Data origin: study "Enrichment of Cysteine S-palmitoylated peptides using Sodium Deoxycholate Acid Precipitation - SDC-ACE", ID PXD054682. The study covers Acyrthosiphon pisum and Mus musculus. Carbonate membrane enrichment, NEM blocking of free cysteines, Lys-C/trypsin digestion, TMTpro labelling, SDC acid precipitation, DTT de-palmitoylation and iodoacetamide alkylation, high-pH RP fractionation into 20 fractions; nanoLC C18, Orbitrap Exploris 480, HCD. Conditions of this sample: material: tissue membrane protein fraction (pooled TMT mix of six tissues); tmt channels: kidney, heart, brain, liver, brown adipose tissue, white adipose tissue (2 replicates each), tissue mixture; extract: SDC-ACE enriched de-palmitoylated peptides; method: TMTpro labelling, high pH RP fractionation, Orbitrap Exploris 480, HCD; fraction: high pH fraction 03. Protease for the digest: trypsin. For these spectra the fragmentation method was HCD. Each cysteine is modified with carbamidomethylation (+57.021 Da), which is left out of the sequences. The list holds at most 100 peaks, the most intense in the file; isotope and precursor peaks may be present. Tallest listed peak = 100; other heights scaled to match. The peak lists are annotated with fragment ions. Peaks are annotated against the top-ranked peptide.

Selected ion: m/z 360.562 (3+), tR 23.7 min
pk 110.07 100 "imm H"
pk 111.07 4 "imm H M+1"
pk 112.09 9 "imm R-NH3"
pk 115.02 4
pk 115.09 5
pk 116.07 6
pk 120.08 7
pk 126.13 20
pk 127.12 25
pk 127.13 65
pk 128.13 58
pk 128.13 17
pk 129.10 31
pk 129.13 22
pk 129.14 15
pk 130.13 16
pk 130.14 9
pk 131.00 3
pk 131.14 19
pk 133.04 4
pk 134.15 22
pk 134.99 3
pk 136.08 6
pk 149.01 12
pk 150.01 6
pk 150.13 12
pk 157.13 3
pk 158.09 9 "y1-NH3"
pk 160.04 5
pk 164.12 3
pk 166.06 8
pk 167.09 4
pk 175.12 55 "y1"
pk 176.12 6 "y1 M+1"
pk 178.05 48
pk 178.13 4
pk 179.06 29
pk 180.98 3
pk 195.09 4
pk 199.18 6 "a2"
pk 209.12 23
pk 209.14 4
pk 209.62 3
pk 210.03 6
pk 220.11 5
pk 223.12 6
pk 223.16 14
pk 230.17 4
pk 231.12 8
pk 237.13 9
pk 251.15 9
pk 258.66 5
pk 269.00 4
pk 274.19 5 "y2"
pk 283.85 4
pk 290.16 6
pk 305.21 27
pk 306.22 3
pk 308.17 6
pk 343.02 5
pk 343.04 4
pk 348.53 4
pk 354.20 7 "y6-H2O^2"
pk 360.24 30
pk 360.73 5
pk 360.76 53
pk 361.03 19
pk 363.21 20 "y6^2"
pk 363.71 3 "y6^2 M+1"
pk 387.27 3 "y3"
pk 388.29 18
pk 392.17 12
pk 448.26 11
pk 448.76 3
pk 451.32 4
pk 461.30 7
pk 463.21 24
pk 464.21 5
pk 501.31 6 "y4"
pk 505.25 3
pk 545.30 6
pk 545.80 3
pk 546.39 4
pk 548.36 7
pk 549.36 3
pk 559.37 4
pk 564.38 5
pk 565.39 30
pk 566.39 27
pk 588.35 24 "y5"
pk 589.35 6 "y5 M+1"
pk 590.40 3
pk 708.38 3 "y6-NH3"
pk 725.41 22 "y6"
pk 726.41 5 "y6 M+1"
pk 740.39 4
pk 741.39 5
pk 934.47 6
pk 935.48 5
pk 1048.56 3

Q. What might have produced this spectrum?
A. LLKHSNIVR [near certain, 99%]